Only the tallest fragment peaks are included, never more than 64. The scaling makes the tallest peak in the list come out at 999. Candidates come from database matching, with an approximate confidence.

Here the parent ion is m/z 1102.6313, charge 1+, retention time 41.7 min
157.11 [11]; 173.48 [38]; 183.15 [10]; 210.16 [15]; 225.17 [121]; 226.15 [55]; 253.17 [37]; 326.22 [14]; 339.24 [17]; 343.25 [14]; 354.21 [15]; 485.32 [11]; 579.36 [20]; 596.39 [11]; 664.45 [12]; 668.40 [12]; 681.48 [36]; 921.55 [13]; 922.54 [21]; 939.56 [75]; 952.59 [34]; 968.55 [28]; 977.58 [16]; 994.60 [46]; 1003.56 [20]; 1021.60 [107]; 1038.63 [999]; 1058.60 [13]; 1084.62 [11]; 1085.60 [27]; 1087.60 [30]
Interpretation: RLTPKLM(+15.99)EV (confidence 0.60); alternatively anything else (confidence 0.40)
Neutral mass: 1101.624 Da
Fragment ions: 343.25 is a3, 579.36 is b5-NH3, 596.39 is b5, 668.40 is y6-CH4SO, 921.55 is b8-CH4SO, 1038.63 is p-CH4SO, 1084.62 is p-H2O, 1085.60 is p-NH3

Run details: Taxon: Homo sapiens. Recorded for this sample: run type: fraction series; strain: SK-N-MC expressing HLA-A*02:01; material: cells; health: Ewing sarcoma; treatment: interferon gamma; dose: 100 IU/mL; time: 24 h; extract: HLA class I peptides (bb7.2 immunoprecipitation); fraction: 1. Take into account that no protease digestion was applied to these peptides. Data were collected with HCD fragmentation on Orbitrap Fusion.